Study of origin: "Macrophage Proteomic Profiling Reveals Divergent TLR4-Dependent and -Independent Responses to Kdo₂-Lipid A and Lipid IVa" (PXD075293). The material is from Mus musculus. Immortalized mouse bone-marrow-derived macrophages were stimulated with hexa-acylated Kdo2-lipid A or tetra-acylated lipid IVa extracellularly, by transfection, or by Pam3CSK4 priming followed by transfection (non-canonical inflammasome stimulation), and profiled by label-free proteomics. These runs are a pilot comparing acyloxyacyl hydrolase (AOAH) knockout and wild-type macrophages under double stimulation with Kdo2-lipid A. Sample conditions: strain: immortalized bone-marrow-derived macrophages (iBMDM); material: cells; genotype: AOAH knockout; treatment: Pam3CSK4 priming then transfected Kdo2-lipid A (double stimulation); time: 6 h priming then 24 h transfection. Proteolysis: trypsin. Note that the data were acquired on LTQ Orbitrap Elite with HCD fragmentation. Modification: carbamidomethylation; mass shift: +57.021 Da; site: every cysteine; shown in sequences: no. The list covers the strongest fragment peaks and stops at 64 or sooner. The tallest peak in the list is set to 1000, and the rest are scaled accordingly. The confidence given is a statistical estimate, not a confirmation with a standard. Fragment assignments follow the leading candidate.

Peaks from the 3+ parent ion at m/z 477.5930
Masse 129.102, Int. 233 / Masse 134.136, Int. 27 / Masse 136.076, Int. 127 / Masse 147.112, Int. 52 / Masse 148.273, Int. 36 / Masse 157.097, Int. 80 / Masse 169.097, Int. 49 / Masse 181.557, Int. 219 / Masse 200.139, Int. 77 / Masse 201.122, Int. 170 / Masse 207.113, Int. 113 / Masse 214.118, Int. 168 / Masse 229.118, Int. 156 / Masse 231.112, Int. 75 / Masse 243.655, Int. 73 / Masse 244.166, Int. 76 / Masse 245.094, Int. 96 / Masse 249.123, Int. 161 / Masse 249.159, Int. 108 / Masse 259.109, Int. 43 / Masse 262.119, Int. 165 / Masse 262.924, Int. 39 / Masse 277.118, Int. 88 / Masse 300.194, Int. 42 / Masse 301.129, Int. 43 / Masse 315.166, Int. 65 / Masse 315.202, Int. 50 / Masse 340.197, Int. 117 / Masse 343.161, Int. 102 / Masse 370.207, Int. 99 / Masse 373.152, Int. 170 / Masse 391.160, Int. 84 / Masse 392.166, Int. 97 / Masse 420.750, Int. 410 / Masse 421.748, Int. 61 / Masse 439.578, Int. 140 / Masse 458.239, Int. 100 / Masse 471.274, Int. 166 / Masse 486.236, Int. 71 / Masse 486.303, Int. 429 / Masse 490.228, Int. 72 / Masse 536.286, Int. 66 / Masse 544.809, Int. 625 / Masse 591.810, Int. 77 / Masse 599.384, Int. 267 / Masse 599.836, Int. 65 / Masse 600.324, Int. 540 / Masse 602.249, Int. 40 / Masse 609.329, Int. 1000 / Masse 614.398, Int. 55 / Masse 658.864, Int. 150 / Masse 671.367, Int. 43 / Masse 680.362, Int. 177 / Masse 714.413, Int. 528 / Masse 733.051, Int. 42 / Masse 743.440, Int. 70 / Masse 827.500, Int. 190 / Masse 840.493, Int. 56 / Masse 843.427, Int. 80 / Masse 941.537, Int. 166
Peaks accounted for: 147.112: y1 +K, 486.303: y4 +PNK, 243.655: y4++, 599.384: y5 +L, 300.194: y5++, 714.413: y6 +D, 827.500: y7 +I, 941.537: y8 +N, 471.274: y8++, 544.809: y9++ +F, 609.329: y10++ +E, 658.864: y11++ +V, 439.578: y11+++, 214.118: b3 +GGV, 343.161: b4 +E, 490.228: b5 +F, 129.102: y1-H2O, 600.324: y10-H2O++, 315.166: a4, 157.097: int(GV), 201.122: int(VE-CO), 229.118: int(VE), 249.123: int(EF-CO), 259.109: int(EF-H2O), 262.119: int(FN), 277.118: int(EF), 340.197: int(PNK), 373.152: int(EFN-H2O), 391.160: int(EFN)
Candidates, best first: {"GGVEFNIDLPNKK": 0.99}
Elemental formula: C64H103N17O20; Monoisotopic mass: 1429.7565 Da; Matched intensity: 69%; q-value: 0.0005; Source protein: Copper transport protein ATOX1 (Atox1, O08997); Measured neutral mass: 1429.757 Da; Termini: one end was not made by the enzyme